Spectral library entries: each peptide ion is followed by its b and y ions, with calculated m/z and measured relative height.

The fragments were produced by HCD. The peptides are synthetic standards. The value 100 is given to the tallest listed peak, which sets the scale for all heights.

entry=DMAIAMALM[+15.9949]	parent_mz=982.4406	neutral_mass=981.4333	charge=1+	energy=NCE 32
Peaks
166.0532/43 y1
247.0747/33 b2
279.1373/48 y2
318.1118/100 b3
350.1744/14 y3
431.1959/46 b4
481.2149/11 y4
502.2330/55 b5
552.2520/3 y5
633.2735/17 b6
704.3106/9 b7

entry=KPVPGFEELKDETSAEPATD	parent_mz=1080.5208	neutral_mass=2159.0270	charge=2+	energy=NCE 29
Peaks
226.1550/8 b2
235.0925/16 y2
306.1296/5 y3
325.2234/52 b3
403.1823/100 y4
422.2762/2 b4
479.2976/1 b5
532.2249/7 y5
620.8323/1 b11 2+
626.3661/4 b6
685.3535/3 b12 2+
690.2941/1 y7
735.8774/3 b13 2+
755.4086/5 b7
779.3934/1 b14 2+
814.9119/5 b15 2+
879.4332/33 b16 2+
884.4512/6 b8
918.4127/4 y17 2+
920.3843/1 y9
927.9597/9 b17 2+
963.4782/16 b18 2+
967.9469/1 y18 2+
997.5353/11 b9
1014.0020/13 b19 2+
1125.6302/5 b10
1163.5062/1 y11
1240.6572/4 b11
1276.5903/2 y12
1369.6998/2 b12
1470.7474/2 b13

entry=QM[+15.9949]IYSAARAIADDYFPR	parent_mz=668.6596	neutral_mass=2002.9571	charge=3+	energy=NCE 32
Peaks
175.1190/5 y1
272.1717/7 y2
276.1013/10 b2
389.1853/2 b3
419.2401/2 y3
582.3035/37 y4
612.3120/2 y10 2+
647.8306/11 y11 2+
683.3491/21 y12 2+
697.3304/20 y5
726.8651/86 y13 2+
808.3968/100 y14 2+
812.3574/9 y6
864.9388/76 y15 2+
883.3945/18 y7
938.4565/4 y16 2+
996.4785/2 y8
1067.5156/5 y9